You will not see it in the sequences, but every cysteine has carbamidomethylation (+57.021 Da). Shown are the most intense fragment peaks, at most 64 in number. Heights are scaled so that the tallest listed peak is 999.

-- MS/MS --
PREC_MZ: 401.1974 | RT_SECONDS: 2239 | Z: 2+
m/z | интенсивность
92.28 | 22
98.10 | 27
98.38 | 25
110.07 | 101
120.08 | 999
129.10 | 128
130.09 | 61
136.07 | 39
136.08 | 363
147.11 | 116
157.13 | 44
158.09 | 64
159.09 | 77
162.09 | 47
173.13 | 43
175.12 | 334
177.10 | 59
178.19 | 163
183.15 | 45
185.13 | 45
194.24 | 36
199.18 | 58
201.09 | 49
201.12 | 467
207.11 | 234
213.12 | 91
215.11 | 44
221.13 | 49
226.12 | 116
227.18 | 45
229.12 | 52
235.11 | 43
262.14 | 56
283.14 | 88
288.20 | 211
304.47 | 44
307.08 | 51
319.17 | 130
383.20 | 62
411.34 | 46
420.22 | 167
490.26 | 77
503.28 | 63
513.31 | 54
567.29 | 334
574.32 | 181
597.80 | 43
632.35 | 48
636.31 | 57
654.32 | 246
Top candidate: FSFTGSR
Confidence: 0.99
Alternative assignments: -
PTMs: none | Elemental formula: C36H52N10O11 | Calculated mass: 800.3817 Da | Mass error: -1.8 ppm | Bond coverage: 4 of 6 | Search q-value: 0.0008 | Taxon: Homo sapiens | Residues whose order the peaks leave open: T4-S6
Fragment ions: y1 (175.12), y4 (420.22), y5 (567.29), y6 (654.32), b2 (235.11), y1-NH3 (158.09), y6-H2O (636.31), a2 (207.11), imm. F (120.08)

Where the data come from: Sampled organism(s): Homo sapiens. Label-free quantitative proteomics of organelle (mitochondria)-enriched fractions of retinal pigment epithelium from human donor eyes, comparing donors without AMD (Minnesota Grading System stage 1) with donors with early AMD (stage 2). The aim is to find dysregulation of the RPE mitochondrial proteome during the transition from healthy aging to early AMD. Sample details: material: retinal pigment epithelium, organelle-enriched fraction; clinical group: no AMD (Minnesota Grading System stage 1). Peptides were produced with trypsin as the protease. The instrument was Orbitrap Fusion Lumos.